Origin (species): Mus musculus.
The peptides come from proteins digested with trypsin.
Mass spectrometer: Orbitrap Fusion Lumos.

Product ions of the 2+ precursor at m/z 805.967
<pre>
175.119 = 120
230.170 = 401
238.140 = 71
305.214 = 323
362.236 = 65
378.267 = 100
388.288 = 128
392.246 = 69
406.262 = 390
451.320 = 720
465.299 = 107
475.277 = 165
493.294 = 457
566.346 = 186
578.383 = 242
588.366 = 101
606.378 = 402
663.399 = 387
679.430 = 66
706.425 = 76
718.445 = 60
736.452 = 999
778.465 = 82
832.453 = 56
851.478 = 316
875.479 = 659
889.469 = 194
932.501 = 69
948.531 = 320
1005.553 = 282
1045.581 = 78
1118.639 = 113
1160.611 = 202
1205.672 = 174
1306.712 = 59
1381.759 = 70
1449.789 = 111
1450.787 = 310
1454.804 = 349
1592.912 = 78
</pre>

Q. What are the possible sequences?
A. [Acetyl]-DK[TMTpro]AVDGLDK[TMTpro] (confidence 0.99)

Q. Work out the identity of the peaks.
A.
| m/z | ion |
|---|---|
| 305.214 | cleaved tag |
| 451.320 | y1 |
| 566.346 | y2 |
| 679.430 | y3 |
| 718.445 | y4-H2O |
| 736.452 | y4 |
| 851.478 | y5 |
| 875.479 | b5 |
| 932.501 | b6 |
| 1045.581 | b7 |
| 1160.611 | b8 |

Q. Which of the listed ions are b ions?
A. b5, b6, b7 and b8.

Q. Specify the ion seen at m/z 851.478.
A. m/z 851.478 represents y5, namely the last 5 residues (DGLDK), charge 1+.

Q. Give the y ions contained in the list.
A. y1, y2, y3, y4 and y5.